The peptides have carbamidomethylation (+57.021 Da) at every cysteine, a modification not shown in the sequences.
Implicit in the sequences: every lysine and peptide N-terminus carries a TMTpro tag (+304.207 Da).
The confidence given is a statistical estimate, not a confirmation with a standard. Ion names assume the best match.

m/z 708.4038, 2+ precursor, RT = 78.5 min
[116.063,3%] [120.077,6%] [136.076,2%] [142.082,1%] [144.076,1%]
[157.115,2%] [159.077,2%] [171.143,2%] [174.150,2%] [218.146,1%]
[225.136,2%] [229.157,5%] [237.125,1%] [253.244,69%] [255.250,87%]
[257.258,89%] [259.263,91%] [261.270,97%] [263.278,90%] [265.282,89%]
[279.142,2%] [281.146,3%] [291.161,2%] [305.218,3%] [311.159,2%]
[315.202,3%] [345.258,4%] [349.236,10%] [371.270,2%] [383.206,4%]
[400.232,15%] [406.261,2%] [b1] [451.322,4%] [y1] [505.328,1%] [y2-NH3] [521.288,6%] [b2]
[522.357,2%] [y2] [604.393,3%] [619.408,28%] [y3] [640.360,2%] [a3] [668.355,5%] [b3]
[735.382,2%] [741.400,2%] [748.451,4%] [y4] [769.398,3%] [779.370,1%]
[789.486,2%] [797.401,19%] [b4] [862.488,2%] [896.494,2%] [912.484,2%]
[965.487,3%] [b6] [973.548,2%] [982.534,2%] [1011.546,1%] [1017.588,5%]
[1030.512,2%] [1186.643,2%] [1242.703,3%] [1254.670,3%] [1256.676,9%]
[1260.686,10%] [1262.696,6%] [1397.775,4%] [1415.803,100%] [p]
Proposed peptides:
* TDFEPAK [0.90]
Modified residues: only the fixed ones
Molecular formula: C52[13C]14H104N10[15N]4O19
Calculated mass: 1414.7953 Da
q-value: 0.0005
Residues the ladder does not order: none

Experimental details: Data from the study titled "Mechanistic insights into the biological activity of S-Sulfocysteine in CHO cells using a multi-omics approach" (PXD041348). Sampled organism(s): Cricetulus griseus. Sample conditions: run type: fraction series; strain: CHO-K1 GS; material: cells; extract: tryptic peptides, high pH reversed-phase fraction; fraction: fraction 2. The sample was digested using trypsin. The instrument used was timsTOF Pro.